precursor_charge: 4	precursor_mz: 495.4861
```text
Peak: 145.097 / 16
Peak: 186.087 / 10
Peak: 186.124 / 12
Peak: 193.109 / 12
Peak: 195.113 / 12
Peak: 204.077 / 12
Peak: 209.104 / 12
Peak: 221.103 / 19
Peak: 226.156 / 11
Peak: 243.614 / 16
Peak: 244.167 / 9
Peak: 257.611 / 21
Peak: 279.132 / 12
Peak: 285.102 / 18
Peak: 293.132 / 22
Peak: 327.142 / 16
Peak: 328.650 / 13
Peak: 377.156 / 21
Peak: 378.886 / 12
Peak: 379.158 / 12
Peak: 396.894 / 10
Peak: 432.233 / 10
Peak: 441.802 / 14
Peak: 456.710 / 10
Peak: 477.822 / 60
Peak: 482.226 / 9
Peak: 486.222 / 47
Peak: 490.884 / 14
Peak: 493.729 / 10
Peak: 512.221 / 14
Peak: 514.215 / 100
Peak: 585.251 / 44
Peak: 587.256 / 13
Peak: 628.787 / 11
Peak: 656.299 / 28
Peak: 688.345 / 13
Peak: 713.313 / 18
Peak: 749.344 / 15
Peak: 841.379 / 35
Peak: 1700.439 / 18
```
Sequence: (pyro)-QGAHHAAGQAGKELQNAHNG 90%
Formula: C81H123N31O28
Precursor error: -0.0 ppm
Intensity explained: 54%
Stretches of unproven order: Q1-H4, G11-Q15, N16-A17, H18-G20
Peak identities: 186.087 = int. GQ | 186.124 = int. GK | 209.104 = int. AH | 257.611 = b5++ | 293.132 = b6++ | 327.142 = y3 | 328.650 = b7++ | 377.156 = b4 | 456.710 = b10++ | 486.222 = a5 | 512.221 = y5 | 514.215 = b5 | 585.251 = b6 | 656.299 = b7 | 713.313 = b8 | 841.379 = b9

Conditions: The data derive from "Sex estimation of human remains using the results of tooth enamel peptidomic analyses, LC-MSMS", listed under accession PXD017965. The biological material was derived from Homo sapiens. Experimental condition: material: tooth enamel (archaeological remains). The peptides were measured without protease digestion. Acquisition was done on Q Exactive.